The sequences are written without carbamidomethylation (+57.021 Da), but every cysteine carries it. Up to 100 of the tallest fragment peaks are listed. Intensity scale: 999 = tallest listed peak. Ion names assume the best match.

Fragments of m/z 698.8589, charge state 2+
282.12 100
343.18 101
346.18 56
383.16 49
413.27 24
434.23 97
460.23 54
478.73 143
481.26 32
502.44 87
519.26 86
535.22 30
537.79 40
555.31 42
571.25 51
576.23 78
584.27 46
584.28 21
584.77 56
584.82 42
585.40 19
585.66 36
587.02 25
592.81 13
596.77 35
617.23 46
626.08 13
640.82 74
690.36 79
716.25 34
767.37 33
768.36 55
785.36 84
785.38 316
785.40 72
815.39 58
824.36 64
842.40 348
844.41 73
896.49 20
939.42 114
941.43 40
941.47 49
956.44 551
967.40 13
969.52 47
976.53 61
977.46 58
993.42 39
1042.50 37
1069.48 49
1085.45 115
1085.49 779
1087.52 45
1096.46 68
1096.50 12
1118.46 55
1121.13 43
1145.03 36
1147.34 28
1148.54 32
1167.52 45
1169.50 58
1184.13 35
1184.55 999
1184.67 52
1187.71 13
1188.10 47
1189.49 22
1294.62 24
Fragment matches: 434.23 y4 | 785.38 y7 +SYT | 842.40 y8 +G | 956.44 y9 +N | 1085.49 y10 +E | 1184.55 y11 +V | 555.31 b5 | 767.37 y7-H2O | 939.42 y9-NH3 | 1167.52 y11-NH3 | 584.27 y11-NH3++ | 844.41 b8-H2O | 584.77 y11-NH3++ iso1
Candidate: LVVENGSYTATSR
How sure: almost certain
Modifications: none | Chemical formula: C59H97N17O22 | Calculated mass: 1395.6994 Da | Matched intensity: 56% | Neutral mass: 1395.703 Da

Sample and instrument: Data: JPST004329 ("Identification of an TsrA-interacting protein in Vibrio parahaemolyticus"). The study asks how the small protein TsrA represses the type III secretion system 2 regulator VtrB in Vibrio parahaemolyticus. His-tagged TsrA on Ni-NTA beads was incubated with bacterial lysate, and a co-purifying band of about 17 kDa was cut from an SDS-PAGE gel and identified by LC-MS/MS. Conditions of this sample: organism: Vibrio parahaemolyticus; strain: RIMD2210633. Proteolysis: trypsin.